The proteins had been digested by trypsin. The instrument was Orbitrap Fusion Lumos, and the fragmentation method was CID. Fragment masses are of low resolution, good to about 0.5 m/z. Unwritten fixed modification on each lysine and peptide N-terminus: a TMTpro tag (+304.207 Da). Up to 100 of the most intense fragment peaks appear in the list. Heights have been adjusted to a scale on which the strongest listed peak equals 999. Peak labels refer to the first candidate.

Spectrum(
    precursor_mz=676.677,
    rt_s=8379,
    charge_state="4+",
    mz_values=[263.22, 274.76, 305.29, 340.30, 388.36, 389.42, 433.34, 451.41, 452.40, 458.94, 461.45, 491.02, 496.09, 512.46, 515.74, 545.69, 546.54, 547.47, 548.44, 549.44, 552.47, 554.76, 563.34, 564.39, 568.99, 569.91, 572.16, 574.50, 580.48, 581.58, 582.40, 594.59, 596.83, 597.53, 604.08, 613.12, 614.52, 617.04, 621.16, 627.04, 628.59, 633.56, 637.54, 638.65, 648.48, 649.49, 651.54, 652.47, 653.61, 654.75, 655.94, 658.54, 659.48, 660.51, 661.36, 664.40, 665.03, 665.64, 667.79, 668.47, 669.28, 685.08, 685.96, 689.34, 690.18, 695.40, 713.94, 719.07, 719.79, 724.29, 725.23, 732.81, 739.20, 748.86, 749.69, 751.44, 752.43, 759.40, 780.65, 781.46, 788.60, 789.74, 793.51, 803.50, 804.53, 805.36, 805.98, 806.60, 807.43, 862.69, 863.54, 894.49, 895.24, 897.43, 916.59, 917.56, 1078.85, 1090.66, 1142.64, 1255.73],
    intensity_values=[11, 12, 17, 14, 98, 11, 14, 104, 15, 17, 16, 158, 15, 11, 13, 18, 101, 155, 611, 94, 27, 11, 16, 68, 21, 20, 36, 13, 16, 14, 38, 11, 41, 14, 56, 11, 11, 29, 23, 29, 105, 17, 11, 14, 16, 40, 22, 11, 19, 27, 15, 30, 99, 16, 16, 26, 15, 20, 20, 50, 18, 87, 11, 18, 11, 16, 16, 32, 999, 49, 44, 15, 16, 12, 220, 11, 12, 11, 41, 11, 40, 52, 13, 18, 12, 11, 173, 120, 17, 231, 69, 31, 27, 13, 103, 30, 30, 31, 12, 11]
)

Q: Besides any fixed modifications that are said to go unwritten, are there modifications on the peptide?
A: No, none to report.

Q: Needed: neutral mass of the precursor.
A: 2702.679 Da, obtained as 4 × (m/z − 1.00728).

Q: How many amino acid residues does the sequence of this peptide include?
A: Length: 15 residues.

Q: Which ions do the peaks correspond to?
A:
mz,ion
451.41,y1
548.44,y2
491.02,y3++
547.47,y4++
604.08,y5++
668.47,y6++
894.49,y10++
546.54,b2
916.59,b5
572.16,b7++
628.59,b8++
685.08,b9++
749.69,b10++
805.98,b11++
862.69,b12++
1078.85,b13++
658.54,b3-NH3
719.79,b13+++ or y13+++
452.40,y1 M+1
549.44,y2 M+1
917.56,b5 M+1

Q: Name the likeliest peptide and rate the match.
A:
- LQEQLPELLEIIKPK - confident

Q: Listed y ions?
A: y1, y2, y3, y4, y5, y6 and y10.

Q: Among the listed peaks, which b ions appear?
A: b2, b5, b7, b8, b9, b10, b11, b12 and b13.

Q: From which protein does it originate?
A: Conserved oligomeric Golgi complex subunit 2 (COG2, Q14746), residues 523 to 537.